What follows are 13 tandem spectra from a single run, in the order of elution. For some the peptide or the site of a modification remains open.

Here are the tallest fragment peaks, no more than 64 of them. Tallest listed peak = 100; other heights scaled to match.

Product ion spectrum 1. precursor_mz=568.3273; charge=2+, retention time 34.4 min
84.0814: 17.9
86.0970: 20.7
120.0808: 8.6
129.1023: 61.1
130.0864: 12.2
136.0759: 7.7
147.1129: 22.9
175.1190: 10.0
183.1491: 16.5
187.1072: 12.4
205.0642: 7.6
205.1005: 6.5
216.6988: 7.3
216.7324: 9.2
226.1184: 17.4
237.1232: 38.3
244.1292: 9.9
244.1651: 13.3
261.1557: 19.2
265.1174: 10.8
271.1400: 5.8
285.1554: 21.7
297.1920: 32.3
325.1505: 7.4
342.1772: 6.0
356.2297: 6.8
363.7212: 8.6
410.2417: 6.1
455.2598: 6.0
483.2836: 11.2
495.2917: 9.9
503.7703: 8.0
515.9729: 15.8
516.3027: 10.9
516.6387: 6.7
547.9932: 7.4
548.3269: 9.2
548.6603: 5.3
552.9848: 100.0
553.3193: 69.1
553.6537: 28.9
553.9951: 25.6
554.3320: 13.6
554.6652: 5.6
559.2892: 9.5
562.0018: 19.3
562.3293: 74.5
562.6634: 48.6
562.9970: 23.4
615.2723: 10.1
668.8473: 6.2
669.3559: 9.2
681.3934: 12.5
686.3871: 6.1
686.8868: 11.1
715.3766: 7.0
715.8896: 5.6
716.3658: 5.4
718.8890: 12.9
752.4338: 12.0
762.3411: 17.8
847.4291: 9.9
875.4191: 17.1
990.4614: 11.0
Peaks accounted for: y2 +PA 187.1072; y7 681.3934; y8 +A 752.4338; b3 +LGN 285.1554; b5 +VA 455.2598; y3-H2O 297.1920; imm. K-NH3 84.0814; imm. L/I 86.0970
Best match: LGNVAPTPAKPA [fair, 80%]

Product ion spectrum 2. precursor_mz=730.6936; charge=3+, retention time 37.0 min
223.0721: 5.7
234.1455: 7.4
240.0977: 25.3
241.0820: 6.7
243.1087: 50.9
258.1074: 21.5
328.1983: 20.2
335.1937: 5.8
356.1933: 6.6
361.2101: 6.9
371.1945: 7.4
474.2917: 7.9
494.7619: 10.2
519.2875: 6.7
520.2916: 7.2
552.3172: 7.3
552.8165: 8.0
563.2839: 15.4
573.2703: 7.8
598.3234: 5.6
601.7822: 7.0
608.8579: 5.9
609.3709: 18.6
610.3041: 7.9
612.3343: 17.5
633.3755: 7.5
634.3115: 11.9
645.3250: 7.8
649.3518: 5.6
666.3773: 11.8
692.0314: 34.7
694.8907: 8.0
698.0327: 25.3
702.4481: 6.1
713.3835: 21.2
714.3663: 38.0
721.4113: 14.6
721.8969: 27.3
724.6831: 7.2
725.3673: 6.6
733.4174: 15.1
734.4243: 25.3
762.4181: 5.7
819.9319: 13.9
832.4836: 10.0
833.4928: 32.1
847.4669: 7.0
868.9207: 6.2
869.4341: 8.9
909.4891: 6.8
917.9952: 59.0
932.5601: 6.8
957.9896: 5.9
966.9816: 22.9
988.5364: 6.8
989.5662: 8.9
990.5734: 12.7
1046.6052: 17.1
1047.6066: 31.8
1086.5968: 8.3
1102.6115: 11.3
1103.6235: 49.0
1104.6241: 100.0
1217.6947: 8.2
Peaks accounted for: y2 +SK 234.1455; y3 +T 335.1937; y5 +PM 563.2839; y6 +A 634.3115; y7 +K 762.4181; y9++ +PE 494.7619; y16++ 868.9207; y18++ +PV 966.9816; b2 +EQ 258.1074; b11++ 601.7822; y16-H3PO4++ 819.9319; y18-H3PO4++ 917.9952; y18-H2O++ 957.9896; b2-H2O 240.0977; b2-NH3 241.0820; parent-H3PO4+++ 698.0327; parent-H2O+++ 724.6831
Best match: EQPVPRASAVS(ph)PEKAPMTSK [tentative, 45%]; or EQPVPRAS(ph)AVSPEKAPMTSK [tentative, 40%]

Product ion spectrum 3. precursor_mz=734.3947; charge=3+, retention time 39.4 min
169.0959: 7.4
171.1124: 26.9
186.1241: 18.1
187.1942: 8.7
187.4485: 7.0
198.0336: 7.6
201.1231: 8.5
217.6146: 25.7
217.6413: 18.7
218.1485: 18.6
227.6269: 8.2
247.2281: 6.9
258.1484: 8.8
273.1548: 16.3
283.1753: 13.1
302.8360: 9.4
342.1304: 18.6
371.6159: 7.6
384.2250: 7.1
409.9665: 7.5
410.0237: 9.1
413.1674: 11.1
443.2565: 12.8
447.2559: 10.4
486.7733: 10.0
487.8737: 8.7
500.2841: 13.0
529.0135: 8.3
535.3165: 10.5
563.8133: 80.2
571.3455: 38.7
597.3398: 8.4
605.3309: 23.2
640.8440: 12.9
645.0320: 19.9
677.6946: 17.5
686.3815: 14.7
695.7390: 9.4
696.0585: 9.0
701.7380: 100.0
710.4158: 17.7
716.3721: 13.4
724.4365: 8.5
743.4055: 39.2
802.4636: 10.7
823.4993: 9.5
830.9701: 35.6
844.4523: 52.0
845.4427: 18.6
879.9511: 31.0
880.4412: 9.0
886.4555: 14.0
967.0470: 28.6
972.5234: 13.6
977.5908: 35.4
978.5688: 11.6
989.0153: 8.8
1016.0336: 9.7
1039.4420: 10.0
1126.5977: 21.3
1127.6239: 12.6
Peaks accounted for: y2 +AK 218.1485; y4 +TQ 447.2559; y7 +PAA 686.3815; y8 +G 743.4055; y9 +T 844.4523; y10++ +K 486.7733; y12++ +PG 563.8133; y18++ 879.9511; y20++ +GK 972.5234; y21++ +S 1016.0336; y21+++ 677.6946; b2 +GI 171.1124; b3 +S 258.1484; b5 +GK 443.2565; b6 +G 500.2841; b7 +P 597.3398; b8 +I 710.4158; b9 +L 823.4993; y2-NH3 201.1231; y13-H3PO4++ 605.3309; y14-H3PO4++ 640.8440; y17-H3PO4++ 802.4636; y18-H3PO4++ 830.9701; y21-H3PO4++ 967.0470; b11-H3PO4 977.5908; parent-H3PO4+++ 701.7380; PA internal 169.0959; GK internal 186.1241; SGK internal 273.1548; KGP internal 283.1753; PGKT internal 384.2250
Best match: GISGKGPILAT(ph)PGKTGPAATQAK [firm, 98%]
Bond coverage: 14 of 22
Residues the ladder does not order: G1-I2, G4-K5, A10-T11, P12-G13, P17-A19, T20-Q21, A22-K23

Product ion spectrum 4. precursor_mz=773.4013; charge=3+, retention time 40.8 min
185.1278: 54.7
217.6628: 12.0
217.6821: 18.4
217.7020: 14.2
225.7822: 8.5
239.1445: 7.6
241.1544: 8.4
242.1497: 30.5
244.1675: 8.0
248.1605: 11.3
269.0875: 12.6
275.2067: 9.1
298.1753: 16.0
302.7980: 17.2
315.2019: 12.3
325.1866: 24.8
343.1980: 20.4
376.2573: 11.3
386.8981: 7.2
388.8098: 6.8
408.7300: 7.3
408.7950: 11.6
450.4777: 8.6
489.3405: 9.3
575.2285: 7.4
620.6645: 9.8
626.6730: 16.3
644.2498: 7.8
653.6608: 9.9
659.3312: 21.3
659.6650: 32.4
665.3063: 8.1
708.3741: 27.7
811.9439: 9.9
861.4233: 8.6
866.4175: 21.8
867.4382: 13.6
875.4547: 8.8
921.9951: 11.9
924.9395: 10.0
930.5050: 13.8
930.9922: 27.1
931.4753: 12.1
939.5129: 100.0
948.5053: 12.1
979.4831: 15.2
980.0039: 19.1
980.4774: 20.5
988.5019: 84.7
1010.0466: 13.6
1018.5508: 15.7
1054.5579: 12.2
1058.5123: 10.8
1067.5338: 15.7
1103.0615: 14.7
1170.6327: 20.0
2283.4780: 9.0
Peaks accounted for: y2 +KK 275.2067; y3 +T 376.2573; y4 +L 489.3405; y10 1170.6327; y18++ 988.5019; y20++ +GT 1067.5338; y21++ +A 1103.0615; b2 +IA 185.1278; b3 +G 242.1497; b4 +T 343.1980; y15-H3PO4++ 811.9439; y17-NH3++ 931.4753; y18-H3PO4++ 939.5129; y18-H2O++ 979.4831; y18-NH3++ 980.0039; y20-H3PO4++ 1018.5508; y20-H2O++ 1058.5123; b4-H2O 325.1866; a4 315.2019
Best match: IAGTPGTGGRLS(ph)PENNQVLTKK [good, 90%]
Bond coverage: 8 of 21
Residues the ladder does not order: P5-S12, P13-V18

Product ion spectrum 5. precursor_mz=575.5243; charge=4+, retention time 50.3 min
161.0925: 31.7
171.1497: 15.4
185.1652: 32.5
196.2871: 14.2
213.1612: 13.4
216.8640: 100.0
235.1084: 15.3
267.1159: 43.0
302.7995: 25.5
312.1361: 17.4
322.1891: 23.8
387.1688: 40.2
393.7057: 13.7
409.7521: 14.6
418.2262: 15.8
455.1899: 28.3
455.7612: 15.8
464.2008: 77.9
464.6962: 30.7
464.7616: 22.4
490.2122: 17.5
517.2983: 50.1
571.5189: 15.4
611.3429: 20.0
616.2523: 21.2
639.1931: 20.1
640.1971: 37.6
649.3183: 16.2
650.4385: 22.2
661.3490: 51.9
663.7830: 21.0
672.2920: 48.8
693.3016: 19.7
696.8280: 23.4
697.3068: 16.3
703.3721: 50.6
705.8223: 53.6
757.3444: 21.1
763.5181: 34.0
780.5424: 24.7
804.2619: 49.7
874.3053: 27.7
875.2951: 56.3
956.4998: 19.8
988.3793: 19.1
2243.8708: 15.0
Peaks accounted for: y3++ +SSK 161.0925; y5 +PV 517.2983; y7 +GS 661.3490; y13++ 672.2920; y15++ +GL 757.3444; b7++ 393.7057; b9 +GL 956.4998; b13++ 705.8223; y13-NH3++ 663.7830; b13-NH3++ 697.3068
Best match: GKEKEVDGLLTSDPMGSPVSSK and a calcium ion in place of two protons (+37.947 Da), position not fixed by the fragments [tentative, 40%]

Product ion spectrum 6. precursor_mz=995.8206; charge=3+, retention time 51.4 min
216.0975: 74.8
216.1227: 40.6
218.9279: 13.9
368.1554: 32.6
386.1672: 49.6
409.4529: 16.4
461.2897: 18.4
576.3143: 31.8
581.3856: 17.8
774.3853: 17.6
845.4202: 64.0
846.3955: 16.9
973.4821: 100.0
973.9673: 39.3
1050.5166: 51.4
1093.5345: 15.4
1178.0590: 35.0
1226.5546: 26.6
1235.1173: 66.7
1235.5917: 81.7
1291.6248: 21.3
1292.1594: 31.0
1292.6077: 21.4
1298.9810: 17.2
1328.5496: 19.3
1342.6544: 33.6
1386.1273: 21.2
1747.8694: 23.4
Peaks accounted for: y3 +WKK 461.2897; y4 +D 576.3143; y7 +PGD 845.4202; y14++ 774.3853; y19++ 1050.5166; y22++ +N(-nh3)GT 1178.0590; y23++ +N 1235.1173; y24++ +I 1291.6248; b2 +NT 216.0975; b4-H2O 386.1672; b13-H2O 1292.6077
Best match: NTSTINN(-nh3)GTPQQAQSMAATIKPGDDWKK [speculative, 25%]; or NTSTIN(-nh3)NGTPQQAQSMAATIKPGDDWKK [speculative, 10%]

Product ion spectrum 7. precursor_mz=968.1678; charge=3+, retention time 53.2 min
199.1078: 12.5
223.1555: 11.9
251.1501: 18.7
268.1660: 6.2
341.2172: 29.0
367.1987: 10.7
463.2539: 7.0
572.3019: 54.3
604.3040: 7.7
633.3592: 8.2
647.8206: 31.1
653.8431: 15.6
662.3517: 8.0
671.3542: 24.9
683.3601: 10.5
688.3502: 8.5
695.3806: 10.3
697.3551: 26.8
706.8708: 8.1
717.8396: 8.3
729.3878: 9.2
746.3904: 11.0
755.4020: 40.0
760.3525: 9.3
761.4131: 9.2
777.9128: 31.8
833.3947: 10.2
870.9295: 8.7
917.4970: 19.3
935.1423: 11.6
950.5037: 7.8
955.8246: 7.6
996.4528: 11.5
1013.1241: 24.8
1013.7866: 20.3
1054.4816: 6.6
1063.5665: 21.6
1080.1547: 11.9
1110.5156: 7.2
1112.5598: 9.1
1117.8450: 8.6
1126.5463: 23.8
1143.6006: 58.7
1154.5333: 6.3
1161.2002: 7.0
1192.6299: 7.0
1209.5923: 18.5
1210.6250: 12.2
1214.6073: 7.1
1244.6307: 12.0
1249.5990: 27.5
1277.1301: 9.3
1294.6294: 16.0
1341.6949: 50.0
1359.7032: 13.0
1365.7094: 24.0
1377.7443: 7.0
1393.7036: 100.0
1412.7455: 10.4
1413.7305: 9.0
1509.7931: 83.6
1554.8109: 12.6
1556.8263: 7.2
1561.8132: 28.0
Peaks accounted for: y4 463.2539; y6 +AV 633.3592; y7 +Q 761.4131; y9 +GV 917.4970; y11 +PE 1143.6006; y11++ 572.3019; y12 +T 1244.6307; y13 +P 1341.6949; y13++ 671.3542; y14 +A 1412.7455; y14++ 706.8708; y15 +P 1509.7931; y15++ 755.4020; y27++ 1359.7032; b11 1126.5463; b13 +PA 1294.6294; b13++ 647.8206; b14 +V 1393.7036; b14++ 697.3551; b16 +PA 1561.8132; y13-H2O++ 662.3517; y15-H2O++ 746.3904; b14-H2O++ 688.3502; a14 1365.7094; PT internal 199.1078; PAV internal 268.1660; PAPT internal 367.1987
Best match: SPPVSVN(deam)RNSSPAVPAPTPEGVQAVNTTK [tentative, 45%]; or SPPVSVNRN(deam)SSPAVPAPTPEGVQAVNTTK [tentative, 40%]

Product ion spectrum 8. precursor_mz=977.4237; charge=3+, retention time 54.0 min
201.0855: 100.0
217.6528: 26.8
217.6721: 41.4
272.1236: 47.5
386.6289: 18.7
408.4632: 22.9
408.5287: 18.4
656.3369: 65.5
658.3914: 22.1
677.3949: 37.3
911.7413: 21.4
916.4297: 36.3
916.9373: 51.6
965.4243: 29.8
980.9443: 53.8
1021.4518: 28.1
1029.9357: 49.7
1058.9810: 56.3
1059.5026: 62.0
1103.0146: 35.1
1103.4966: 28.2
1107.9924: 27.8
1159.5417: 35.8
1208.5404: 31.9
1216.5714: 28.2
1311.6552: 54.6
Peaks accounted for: y6 658.3914; y12 1311.6552; y12++ 656.3369; y18++ 965.4243; y19++ +E 1029.9357; y21++ +GV 1107.9924; y23++ +NS 1208.5404; b2 +AE 201.0855; b3 +A 272.1236; y18-H3PO4++ 916.4297; y19-H3PO4++ 980.9443; y19-NH3++ 1021.4518; y21-H3PO4++ 1058.9810; y23-H3PO4++ 1159.5417; y24-H3PO4++ 1216.5714; y18-H3PO4++ isotope 916.9373
Best match: AEAENNSGVESSGYGS(ph)PGPTWDRGANLK [tentative, 60%]; or AEAENNSGVES(ph)SGYGSPGPTWDRGANLK [speculative, 15%]; or AEAENNSGVESS(ph)GYGSPGPTWDRGANLK [speculative, 15%]

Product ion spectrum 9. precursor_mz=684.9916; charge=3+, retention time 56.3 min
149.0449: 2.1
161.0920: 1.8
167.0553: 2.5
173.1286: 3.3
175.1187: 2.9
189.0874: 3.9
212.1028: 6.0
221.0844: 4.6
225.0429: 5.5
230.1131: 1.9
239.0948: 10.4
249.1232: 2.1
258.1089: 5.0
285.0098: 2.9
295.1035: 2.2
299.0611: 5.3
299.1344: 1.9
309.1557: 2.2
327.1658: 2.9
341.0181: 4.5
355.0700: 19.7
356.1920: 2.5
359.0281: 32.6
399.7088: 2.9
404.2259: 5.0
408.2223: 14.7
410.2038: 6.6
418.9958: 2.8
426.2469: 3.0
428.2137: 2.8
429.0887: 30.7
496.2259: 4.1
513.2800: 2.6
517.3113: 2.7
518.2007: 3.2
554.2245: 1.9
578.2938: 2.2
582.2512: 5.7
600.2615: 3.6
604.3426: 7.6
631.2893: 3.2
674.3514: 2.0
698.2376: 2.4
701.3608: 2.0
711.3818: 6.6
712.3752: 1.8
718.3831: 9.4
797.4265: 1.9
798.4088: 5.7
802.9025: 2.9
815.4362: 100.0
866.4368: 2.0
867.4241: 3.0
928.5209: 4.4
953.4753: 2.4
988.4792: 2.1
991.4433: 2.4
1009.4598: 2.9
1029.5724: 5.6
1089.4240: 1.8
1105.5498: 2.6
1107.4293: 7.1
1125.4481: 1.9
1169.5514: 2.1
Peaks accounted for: y1 +R 175.1187; y3 +TQ 404.2259; y4 +I 517.3113; y5 +S 604.3426; y6 +N 718.3831; y7 +P 815.4362; y7++ 408.2223; y8 +L 928.5209; y9 +T 1029.5724; b2 +ST 189.0874; b7 698.2376; b11 1125.4481; y6-NH3 701.3608; y7-H2O 797.4265; y7-NH3 798.4088; y7-NH3++ 399.7088; b3-H2O 258.1089; b7-H3PO4 600.2615; b11-H2O 1107.4293; a2 161.0920; PN internal 212.1028; TQ internal 230.1131; PNS internal 299.1344; PTQ-H2O internal 309.1557; PTQ internal 327.1658; PTQT internal 428.2137
Best match: STSSS(ph)PAPTQTLPNSITQR [fair, 65%]; or STS(ph)SSPAPTQTLPNSITQR [speculative, 15%]; or STSS(ph)SPAPTQTLPNSITQR [speculative, 10%]

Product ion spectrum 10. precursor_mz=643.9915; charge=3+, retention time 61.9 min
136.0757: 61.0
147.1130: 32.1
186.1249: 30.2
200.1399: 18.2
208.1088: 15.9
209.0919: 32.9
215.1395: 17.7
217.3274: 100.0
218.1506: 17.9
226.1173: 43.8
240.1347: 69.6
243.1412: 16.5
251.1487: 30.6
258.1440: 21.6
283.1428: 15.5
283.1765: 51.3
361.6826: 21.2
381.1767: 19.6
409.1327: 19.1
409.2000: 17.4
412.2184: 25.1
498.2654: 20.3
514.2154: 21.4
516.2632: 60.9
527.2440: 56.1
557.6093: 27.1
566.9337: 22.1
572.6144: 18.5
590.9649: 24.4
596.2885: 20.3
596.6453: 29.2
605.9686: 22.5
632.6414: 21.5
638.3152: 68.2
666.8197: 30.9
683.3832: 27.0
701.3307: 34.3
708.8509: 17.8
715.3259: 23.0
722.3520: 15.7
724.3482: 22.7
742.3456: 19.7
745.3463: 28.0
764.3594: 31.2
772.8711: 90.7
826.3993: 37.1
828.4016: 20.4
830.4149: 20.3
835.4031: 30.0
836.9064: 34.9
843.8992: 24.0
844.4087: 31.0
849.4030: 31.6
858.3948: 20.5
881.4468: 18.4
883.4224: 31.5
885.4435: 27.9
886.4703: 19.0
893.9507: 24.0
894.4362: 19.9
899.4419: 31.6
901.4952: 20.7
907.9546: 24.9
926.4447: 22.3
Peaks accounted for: -
Best match: unknown

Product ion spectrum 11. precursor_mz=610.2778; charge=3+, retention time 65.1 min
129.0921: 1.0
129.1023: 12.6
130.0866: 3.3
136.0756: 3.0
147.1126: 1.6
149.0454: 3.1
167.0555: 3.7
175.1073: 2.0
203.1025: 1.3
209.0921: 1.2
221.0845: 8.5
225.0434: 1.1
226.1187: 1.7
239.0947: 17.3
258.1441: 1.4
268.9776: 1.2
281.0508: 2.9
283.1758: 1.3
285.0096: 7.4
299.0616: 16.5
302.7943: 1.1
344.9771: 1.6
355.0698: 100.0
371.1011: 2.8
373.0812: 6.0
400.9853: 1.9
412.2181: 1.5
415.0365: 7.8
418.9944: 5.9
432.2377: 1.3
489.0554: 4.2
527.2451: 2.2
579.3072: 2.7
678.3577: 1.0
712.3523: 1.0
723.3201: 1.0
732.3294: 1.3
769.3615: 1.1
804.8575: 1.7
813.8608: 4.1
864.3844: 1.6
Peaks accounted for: y1 +K 147.1126; y13++ 732.3294; y14++ +Y 813.8608; y15++ +T 864.3844; b2 +TT 203.1025; y1-H2O 129.1023; y1-NH3 130.0866; y13-H2O++ 723.3201; y14-H2O++ 804.8575; a2 175.1073; imm. Y 136.0756
Best match: TTYDSSLSSYTVPLEK + a calcium ion in place of two protons (+37.947 Da) (site open) [tentative, 40%]

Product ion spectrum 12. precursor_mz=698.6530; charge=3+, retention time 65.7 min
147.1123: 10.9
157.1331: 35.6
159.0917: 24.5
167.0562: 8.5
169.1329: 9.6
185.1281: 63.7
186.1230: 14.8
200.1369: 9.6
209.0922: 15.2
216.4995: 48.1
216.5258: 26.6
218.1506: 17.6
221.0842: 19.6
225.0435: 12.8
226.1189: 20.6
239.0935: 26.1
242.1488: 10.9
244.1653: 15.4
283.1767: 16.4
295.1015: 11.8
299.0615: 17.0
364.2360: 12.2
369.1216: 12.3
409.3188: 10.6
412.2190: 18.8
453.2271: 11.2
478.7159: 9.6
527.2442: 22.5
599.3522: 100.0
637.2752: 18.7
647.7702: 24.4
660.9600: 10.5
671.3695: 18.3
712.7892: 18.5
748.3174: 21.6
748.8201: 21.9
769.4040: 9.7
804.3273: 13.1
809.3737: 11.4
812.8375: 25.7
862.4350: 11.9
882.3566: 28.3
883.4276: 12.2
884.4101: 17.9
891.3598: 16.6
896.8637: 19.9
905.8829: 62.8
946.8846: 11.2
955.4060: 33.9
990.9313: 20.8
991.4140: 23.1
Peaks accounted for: y1 +K 147.1123; y2 +A 218.1506; y7 671.3695; y15++ 748.3174; y16++ +E 812.8375; y17++ +W 905.8829; y18++ +V 955.4060; y18+++ 637.2752; y19++ +A 990.9313; y19+++ 660.9600; b2 +LA 185.1281; y2-H2O 200.1369; y16-NH3++ 804.3273; y17-H2O++ 896.8637; a2 157.1331; GLA internal 242.1488; imm. W 159.0917; y15++ isotope 748.8201
Best match: LAVWEAAQNGTDEGPEGLAK + a calcium ion in place of two protons (+37.947 Da) (site open) [tentative, 40%]

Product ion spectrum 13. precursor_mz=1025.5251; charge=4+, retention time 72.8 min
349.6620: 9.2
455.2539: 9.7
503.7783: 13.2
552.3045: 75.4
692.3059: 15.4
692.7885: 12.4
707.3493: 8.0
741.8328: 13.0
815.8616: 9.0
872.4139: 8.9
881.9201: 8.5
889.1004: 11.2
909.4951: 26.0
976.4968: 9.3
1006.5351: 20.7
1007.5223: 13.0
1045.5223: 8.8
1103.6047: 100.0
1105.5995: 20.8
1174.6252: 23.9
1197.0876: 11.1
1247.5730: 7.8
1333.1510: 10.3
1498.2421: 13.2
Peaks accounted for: y9 909.4951; y9++ 455.2539; y10 +P 1006.5351; y10++ 503.7783; y11 +P 1103.6047; y11++ 552.3045; y12 +A 1174.6252; b9 976.4968; b12++ +M(ox)ME 692.3059; b13++ +V 741.8328; b21++ 1197.0876; y23-NH3++ 1105.5995
Best match: RQAFTPSSTM(ox)MEVFLQEKPPAVATSTAAPPPPSSPLPSK isolated at M+2 [speculative, 30%]; or RQAFTPSSTMM(ox)EVFLQEKPPAVATSTAAPPPPSSPLPSK isolated at M+2 [speculative, 25%]

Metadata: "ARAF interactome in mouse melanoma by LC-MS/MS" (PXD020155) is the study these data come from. The sample is from Mus musculus. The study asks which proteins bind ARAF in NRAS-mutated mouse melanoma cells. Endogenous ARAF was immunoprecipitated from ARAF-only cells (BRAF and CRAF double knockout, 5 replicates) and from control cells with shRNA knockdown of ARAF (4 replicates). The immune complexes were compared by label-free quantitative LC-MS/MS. Experimental condition: strain: NRAS-mutated mouse melanoma cells; material: cultured melanoma cells; medium: HAM F-12 with 10% fetal bovine serum; extract: anti-ARAF immunoprecipitation, on-bead tryptic digest. The protease here was trypsin. These are HCD spectra acquired on Q Exactive HF-X.